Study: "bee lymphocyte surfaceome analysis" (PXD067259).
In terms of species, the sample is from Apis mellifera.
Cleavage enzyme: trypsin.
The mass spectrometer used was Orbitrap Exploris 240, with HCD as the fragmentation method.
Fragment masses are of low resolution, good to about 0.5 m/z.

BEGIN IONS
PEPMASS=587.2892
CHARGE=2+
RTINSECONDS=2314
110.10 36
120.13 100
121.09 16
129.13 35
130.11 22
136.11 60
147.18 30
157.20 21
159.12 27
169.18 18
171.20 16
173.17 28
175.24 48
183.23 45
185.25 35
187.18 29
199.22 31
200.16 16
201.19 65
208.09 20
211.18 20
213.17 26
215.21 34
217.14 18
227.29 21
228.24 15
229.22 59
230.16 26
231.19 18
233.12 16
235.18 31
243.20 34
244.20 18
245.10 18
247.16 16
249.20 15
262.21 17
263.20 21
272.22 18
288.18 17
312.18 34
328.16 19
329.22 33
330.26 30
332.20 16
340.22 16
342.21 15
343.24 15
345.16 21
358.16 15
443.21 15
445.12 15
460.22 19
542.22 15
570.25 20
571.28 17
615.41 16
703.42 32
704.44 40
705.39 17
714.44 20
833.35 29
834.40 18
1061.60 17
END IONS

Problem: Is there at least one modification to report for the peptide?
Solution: None to report.

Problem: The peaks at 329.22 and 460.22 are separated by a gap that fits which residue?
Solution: The difference is 131.00, which corresponds to methionine (M), residue mass 131.04.

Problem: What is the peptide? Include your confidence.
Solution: IDIEGWMPGR (98%)

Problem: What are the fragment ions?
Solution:
ion	m/z
y1	175.24
y3	329.22
y4	460.22
y6	703.42
b2	229.22
b3	342.21
b6	714.44
y1-H2O	157.20
b2-H2O	211.18
a2	201.19
y4-NH3 or a4	443.21
immonium W	159.12

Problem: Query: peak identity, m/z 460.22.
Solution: Assignment for m/z 460.22: y4, i.e. the last 4 residues (MPGR), charge 1+.